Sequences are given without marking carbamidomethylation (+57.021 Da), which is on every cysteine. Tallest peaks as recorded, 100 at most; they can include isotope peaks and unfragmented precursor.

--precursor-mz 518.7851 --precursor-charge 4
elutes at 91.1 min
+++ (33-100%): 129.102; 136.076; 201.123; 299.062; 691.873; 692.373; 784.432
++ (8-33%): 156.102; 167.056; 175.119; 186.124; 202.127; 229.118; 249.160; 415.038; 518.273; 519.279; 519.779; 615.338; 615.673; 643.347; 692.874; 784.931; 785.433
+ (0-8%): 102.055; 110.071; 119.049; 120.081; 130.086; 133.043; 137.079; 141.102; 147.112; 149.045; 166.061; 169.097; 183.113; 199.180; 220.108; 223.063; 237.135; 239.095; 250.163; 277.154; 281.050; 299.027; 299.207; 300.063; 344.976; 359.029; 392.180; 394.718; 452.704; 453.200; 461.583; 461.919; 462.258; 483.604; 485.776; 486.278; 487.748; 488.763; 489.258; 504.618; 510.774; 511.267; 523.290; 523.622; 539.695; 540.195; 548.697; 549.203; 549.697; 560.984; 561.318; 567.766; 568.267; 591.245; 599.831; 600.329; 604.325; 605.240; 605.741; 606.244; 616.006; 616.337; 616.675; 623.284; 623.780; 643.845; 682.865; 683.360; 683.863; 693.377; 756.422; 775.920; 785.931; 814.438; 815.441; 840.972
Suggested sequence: DIYIGKPSLDRPIQATER
ID confidence: 99%
Modifications: none; Theoretical neutral mass: 2071.1062 Da; Precursor error: +2.5 ppm; Explained intensity: 66%; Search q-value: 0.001; Precursor neutral mass: 2071.111 Da
Peak identities: 201.123 is a2, 691.873 is y12 2+, 692.373 is y12 2+ iso1, 136.076 is Y immonium, 784.432 is y14 2+, 249.160 is internal IY-CO, 186.124 is internal GK, 692.874 is y12 2+ iso2, 784.931 is y14 2+ iso1, 785.433 is y14 2+ iso2, 615.338 is y16 3+, 229.118 is b2, 615.673 is y16 3+ iso1, 202.127 is a2 iso1, 175.119 is y1, 643.347 is y11 2+, 461.919 is y12 3+ iso1, 461.583 is y12 3+, 561.318 is y15 3+ iso1, 693.377 is y12 2+ iso3, 785.931 is y14 2+ iso3, 616.006 is y16 3+ iso2, 250.163 is internal IY-CO iso1, 485.776 is y8 2+, 560.984 is y15 3+, 277.154 is internal IY, 616.337 is y16 3+ iso3, 486.278 is y8 2+ iso1, 643.845 is y11 2+ iso1, 523.290 is y14 3+, 683.360 is y12-NH3 2+, 102.055 is E immonium, 814.438 is y7, 137.079 is Y immonium iso1, 523.622 is y14 3+ iso1, 600.329 is y10 2+ iso1, 599.831 is y10 2+, 392.180 is b3, 299.207 is internal IGK, 682.865 is y12-H2O 2+, 840.972 is y15 2+, 683.863 is y12-NH3 2+ iso1, 775.920 is y14-NH3 2+, 815.441 is y7 iso1

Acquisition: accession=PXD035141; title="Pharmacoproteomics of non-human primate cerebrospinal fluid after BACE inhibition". The biological material was derived from Macaca mulatta. The sample: material: cerebrospinal fluid. Protease: trypsin. Fragmentation: HCD; instrument: Q Exactive.